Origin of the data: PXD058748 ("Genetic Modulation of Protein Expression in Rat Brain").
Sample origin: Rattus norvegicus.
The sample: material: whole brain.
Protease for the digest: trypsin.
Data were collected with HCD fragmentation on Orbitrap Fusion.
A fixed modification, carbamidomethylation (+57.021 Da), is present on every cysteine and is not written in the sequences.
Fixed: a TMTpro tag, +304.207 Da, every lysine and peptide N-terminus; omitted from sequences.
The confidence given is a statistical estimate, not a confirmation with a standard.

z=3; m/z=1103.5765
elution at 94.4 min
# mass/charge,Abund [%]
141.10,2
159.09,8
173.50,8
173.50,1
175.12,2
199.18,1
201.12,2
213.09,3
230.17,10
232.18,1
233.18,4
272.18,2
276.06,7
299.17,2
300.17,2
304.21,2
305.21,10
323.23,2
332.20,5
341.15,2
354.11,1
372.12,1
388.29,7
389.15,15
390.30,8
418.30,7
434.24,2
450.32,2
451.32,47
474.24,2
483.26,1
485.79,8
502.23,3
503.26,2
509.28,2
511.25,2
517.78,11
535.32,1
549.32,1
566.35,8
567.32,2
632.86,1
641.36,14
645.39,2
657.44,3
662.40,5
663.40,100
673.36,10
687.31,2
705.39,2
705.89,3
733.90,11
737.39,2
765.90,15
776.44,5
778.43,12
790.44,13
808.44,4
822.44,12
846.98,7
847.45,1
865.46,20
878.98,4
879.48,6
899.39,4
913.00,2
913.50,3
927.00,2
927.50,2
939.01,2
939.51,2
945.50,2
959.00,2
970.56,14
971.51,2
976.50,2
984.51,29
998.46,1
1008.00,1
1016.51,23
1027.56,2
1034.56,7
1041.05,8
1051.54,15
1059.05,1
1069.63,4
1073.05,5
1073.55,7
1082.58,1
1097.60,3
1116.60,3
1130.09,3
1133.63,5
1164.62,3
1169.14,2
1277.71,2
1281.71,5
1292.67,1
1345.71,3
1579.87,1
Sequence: IM[Oxidation]RPTDVPDQGLLCDLLWSDPDK
Conf.: 0.99
Modified residues: oxidation on M2 | Error: -0.0 ppm | Matched intensity: 68% | Cleavages seen: 17 of 22 | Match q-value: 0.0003 | Precursor neutral mass: 3307.708 Da | Order not shown by the fragments: M2-D6, P8-D9
Ion assignments: imm W 159.09, int. PD 213.09, int. LW-CO 272.18, int. CD 276.06, int. QGL 299.17, int. LW 300.17, intact tag 305.21, y3++ 332.20, int. PDQ 341.15, int. LCD 389.15, a1 390.30, b1 418.30, y1 451.32, int. LLCD 502.23, int. PDQGL 511.25, b6++ 517.78, y2-NH3 549.32, y2 566.35, b7++ 567.32, y3-H2O 645.39, b3-CH4SO 657.44, y3 663.40, b9++ 673.36, b10++ 737.39, b11++ 765.90, y4 778.43, b12++ 822.44, y5-H2O 847.45, y5 865.46, b13++ 878.98, b13++ isotope 879.48, b14++ 959.00, b6-CH4SO 970.56, b15-NH3++ 1008.00, b15++ 1016.51, b6 1034.56, y6 1051.54, b7-CH4SO 1069.63, b16++ 1073.05, b16++ isotope 1073.55, b7-NH3 1116.60, b7 1133.63, y7 1164.62, y8 1277.71, b9-CH4SO 1281.71, b9 1345.71, b12-CH4SO 1579.87